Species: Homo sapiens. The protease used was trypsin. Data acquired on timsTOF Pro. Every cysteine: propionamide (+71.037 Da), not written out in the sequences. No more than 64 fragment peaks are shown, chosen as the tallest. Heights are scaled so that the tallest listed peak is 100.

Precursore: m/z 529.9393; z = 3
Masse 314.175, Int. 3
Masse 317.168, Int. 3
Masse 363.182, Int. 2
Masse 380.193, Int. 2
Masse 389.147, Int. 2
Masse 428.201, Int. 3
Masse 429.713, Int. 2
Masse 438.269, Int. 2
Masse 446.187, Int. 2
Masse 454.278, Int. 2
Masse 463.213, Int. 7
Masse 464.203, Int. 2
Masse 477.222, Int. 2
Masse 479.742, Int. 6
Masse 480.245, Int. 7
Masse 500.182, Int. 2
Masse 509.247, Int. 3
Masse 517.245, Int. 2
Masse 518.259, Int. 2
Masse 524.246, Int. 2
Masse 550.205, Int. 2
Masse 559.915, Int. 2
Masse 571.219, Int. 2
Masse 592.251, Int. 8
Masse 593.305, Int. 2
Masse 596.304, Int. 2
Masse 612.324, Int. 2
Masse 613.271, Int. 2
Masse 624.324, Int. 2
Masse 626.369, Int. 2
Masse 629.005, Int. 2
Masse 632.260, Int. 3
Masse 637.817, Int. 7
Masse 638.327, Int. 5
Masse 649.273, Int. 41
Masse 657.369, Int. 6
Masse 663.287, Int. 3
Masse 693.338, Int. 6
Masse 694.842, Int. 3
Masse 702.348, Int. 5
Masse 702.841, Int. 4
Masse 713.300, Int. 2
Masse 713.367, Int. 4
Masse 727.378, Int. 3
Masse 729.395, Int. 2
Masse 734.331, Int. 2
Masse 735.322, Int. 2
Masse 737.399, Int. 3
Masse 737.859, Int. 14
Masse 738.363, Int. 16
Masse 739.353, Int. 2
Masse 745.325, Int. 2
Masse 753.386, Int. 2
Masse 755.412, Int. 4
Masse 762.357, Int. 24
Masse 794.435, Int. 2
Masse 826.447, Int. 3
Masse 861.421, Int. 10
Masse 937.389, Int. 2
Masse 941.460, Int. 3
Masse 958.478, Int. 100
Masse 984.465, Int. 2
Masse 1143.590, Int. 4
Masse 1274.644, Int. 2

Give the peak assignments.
{"463.213": "y3 +NCR", "592.251": "y4 +E", "649.273": "y5 +G", "762.357": "y6 +L", "861.421": "y7 +V", "958.478": "y8 +P", "479.742": "y8²⁺", "1143.590": "y10 +GK", "1274.644": "y11 +M", "637.817": "y11²⁺", "702.348": "y12²⁺ +E", "737.859": "y13²⁺ +A", "314.175": "b3 +IAE", "727.378": "b7", "826.447": "b8 +V", "446.187": "y3-NH3", "745.325": "y6-NH3", "941.460": "y8-NH3", "693.338": "y12-H2O²⁺", "612.324": "b6-H2O", "389.147": "internal AEMG", "480.245": "y8²⁺ M+1", "738.363": "y13²⁺ M+1"}

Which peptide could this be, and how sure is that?
IAEMGKPVLGENCR, probability 0.99